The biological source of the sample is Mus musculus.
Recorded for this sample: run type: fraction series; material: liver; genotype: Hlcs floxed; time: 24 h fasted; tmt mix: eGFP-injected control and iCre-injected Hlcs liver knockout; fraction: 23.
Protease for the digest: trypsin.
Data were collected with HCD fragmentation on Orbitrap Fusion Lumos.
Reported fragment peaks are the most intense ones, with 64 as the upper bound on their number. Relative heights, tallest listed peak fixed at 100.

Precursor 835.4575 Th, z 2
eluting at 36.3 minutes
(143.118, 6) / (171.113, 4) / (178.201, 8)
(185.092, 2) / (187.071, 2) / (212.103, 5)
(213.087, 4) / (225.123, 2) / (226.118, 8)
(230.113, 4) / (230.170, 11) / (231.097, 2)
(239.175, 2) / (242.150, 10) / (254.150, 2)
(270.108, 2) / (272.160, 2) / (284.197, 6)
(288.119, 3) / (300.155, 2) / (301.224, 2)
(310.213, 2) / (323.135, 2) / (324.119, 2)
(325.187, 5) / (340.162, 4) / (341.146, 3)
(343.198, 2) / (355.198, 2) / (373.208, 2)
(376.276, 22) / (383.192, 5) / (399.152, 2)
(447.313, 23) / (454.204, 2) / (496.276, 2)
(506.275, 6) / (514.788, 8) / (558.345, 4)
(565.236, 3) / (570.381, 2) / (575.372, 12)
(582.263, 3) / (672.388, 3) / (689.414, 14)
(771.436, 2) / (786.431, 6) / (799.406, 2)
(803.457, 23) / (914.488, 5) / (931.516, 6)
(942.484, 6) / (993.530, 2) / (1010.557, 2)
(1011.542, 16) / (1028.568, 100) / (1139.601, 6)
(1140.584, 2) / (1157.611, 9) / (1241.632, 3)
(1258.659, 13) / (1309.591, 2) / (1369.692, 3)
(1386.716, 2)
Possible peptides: {"GLLQTEPQNNQAK[+229.1629]": 0.99}
Elemental formula: C68[13C]4H121N20[15N]O24; Precursor mass error: +0.4 ppm; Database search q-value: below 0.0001; Observed mass: 1668.900 Da; Residues the ladder does not order: G1-L2
Interpreted peaks: y1 (376.276), y2 (447.313), y3 (575.372), y4 (689.414), y5 (803.457), y6 (931.516), y7 (1028.568), y7++ (514.788), y8 (1157.611), y9 (1258.659), y10 (1386.716), b2 (171.113), b3 (284.197), y3-NH3 (558.345), y4-NH3 (672.388), y5-NH3 (786.431), y6-NH3 (914.488), y7-NH3 (1011.542), y7-NH3++ (506.275), y8-H2O (1139.601), y8-NH3 (1140.584), y9-NH3 (1241.632), y10-NH3 (1369.692), b5-NH3 (496.276), a2 (143.118), internal QT-H2O (212.103), internal TE-H2O (213.087), internal PQ (226.118), internal QT (230.113), internal TE (231.097), internal LQ (242.150), internal LQT-H2O (325.187), internal PQN (340.162), internal LQT (343.198), internal PQNN (454.204), internal PQNNQ (582.263), cleaved tag (230.170)